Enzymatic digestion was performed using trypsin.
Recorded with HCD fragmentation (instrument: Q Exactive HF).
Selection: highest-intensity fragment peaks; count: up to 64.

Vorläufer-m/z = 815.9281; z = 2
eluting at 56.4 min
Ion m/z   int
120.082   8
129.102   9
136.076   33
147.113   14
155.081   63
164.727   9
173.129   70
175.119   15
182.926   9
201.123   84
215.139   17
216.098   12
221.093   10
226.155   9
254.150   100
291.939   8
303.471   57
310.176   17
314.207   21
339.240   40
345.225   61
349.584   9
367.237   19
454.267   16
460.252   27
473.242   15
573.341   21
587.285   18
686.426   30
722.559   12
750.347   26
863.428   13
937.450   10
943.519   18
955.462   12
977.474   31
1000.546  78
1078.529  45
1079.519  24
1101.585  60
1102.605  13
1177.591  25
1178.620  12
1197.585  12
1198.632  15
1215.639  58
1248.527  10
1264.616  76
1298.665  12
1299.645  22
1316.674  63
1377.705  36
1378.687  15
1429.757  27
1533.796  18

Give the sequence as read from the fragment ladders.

With m/z 815.9281 and charge 2+, the precursor has a neutral mass of 1629.842 Da.

y ladder as read from the C-terminus, with water plus a proton (19.018) as the base:
y1 147.113: +128.095 = K
y2 310.176: +163.063 = Y
y3 473.242: +163.066 = Y
y4 587.285: +114.043 = N
y5 750.347: +163.062 = Y
y6 863.428: +113.081 = L/I
y7 977.474: +114.046 = N
y8 1078.529: +101.055 = T
y9 1177.591: +99.062 = V
y10 1264.616: +87.025 = S
y11 1377.705: +113.089 = L/I
y ion 1533.796: +156.091 = possibly R, or G + V (order not shown)
From the last y ion to the whole peptide (MH+): 97.05 = P

With a proton (1.007) as the starting point, the b ladder from the N-terminus reads:
b2 155.081: +154.074 = possibly G + P (order not shown)
b3 254.150: +99.069 = V
b4 367.237: +113.087 = L/I
b5 454.267: +87.030 = S

From b 155.081, y 1533.796 and the neutral mass: 57.02 = G

The spectrum matches PGVISVTNIYNYYK, whose calculated mass is 1629.840 Da. The ladders do not distinguish L from I.

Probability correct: 99%
Marked peaks:
254.150: b3
1264.616: y10
155.081: b2
1078.529: y8
339.240: a4
1377.705: y11
136.076: immonium Y
977.474: y7
750.347: y5
1177.591: y9
367.237: b4
587.285: y4
1533.796: y13
310.176: y2
454.267: b5
473.242: y3
147.113: y1
863.428: y6
226.155: a3
129.102: y1-H2O